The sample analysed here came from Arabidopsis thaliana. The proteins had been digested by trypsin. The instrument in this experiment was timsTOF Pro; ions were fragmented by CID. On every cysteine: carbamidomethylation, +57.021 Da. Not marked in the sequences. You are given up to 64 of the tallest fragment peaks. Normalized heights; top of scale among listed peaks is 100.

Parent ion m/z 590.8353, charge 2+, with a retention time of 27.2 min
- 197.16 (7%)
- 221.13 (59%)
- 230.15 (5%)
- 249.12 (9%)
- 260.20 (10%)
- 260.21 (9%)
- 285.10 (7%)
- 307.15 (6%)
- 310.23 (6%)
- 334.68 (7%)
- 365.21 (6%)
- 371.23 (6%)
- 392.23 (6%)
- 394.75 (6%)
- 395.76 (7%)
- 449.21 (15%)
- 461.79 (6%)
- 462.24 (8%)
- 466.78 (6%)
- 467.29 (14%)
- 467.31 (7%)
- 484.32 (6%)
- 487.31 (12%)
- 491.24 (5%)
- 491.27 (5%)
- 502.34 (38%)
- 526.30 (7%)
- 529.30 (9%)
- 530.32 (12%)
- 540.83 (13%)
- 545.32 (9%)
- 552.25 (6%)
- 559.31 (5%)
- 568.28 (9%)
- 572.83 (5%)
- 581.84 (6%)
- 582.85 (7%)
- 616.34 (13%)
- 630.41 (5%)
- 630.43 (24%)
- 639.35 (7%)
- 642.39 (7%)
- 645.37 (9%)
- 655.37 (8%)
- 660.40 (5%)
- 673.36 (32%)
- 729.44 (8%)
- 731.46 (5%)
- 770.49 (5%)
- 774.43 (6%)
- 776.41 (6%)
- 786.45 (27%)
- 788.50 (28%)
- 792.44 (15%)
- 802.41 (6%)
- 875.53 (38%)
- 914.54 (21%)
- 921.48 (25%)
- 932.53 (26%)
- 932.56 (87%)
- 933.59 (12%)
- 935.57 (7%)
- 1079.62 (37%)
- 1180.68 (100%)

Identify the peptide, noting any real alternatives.
TFGSGTKLEIK (prob. 85%); alternatively TFGSGTKLELK (prob. 15%)
Mass alone cannot separate the I and L versions.

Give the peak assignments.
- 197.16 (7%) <none>
- 221.13 (59%) <a2>
- 230.15 (5%) <none>
- 249.12 (9%) <b2>
- 260.20 (10%) <y2>
- 260.21 (9%) <none>
- 285.10 (7%) <none>
- 307.15 (6%) <none>
- 310.23 (6%) <none>
- 334.68 (7%) <none>
- 365.21 (6%) <none>
- 371.23 (6%) <y3-H2O>
- 392.23 (6%) <none>
- 394.75 (6%) <y7^2>
- 395.76 (7%) <none>
- 449.21 (15%) <none>
- 461.79 (6%) <none>
- 462.24 (8%) <none>
- 466.78 (6%) <y9^2>
- 467.29 (14%) <none>
- 467.31 (7%) <none>
- 484.32 (6%) <y4-H2O>
- 487.31 (12%) <none>
- 491.24 (5%) <none>
- 491.27 (5%) <none>
- 502.34 (38%) <none>
- 526.30 (7%) <none>
- 529.30 (9%) <none>
- 530.32 (12%) <none>
- 540.83 (13%) <none>
- 545.32 (9%) <none>
- 552.25 (6%) <none>
- 559.31 (5%) <none>
- 568.28 (9%) <none>
- 572.83 (5%) <none>
- 581.84 (6%) <prec-H2O^2>
- 582.85 (7%) <none>
- 616.34 (13%) <none>
- 630.41 (5%) <none>
- 630.43 (24%) <y5>
- 639.35 (7%) <none>
- 642.39 (7%) <none>
- 645.37 (9%) <none>
- 655.37 (8%) <none>
- 660.40 (5%) <none>
- 673.36 (32%) <none>
- 729.44 (8%) <none>
- 731.46 (5%) <none>
- 770.49 (5%) <y7-H2O>
- 774.43 (6%) <b8-H2O>
- 776.41 (6%) <none>
- 786.45 (27%) <none>
- 788.50 (28%) <y7>
- 792.44 (15%) <b8>
- 802.41 (6%) <none>
- 875.53 (38%) <y8>
- 914.54 (21%) <y9-H2O>
- 921.48 (25%) <b9>
- 932.53 (26%) <none>
- 932.56 (87%) <y9>
- 933.59 (12%) <none>
- 935.57 (7%) <none>
- 1079.62 (37%) <y10>
- 1180.68 (100%) <none>

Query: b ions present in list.
b2, b8 and b9.